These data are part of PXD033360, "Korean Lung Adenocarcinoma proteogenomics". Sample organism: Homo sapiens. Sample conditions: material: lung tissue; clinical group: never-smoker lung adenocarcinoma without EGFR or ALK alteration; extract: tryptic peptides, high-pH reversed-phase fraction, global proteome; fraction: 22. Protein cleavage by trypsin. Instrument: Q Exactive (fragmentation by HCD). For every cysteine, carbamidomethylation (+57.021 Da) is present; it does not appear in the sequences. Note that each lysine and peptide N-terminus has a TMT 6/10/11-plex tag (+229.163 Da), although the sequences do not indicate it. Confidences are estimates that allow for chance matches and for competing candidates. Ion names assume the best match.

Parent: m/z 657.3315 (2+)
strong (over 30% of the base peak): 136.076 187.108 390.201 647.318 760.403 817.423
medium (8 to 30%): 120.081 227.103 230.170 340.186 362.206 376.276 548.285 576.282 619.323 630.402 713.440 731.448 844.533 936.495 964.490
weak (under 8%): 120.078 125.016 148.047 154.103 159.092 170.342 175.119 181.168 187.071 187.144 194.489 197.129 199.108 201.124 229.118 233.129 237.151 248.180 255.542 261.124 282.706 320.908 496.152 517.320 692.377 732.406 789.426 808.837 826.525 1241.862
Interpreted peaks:
120.081: immonium F
136.076: immonium Y
159.092: immonium W
187.108: y2
230.170: intact tag
233.129: internal-YP-CO
261.124: internal-YP
362.206: a1
390.201: b1
548.285: a2
576.282: b2
619.323: a3
647.318: b3
732.406: a4
760.403: b4
789.426: a5
817.423: b5
936.495: a6
964.490: b6
Peptide: CWALGFYPA (confidence 99%)
Cleavages seen: 7 of 8 | Observed mass: 1312.648 Da | Peptide ends: one end was not made by the enzyme | Residues the ladder does not order: P8-A9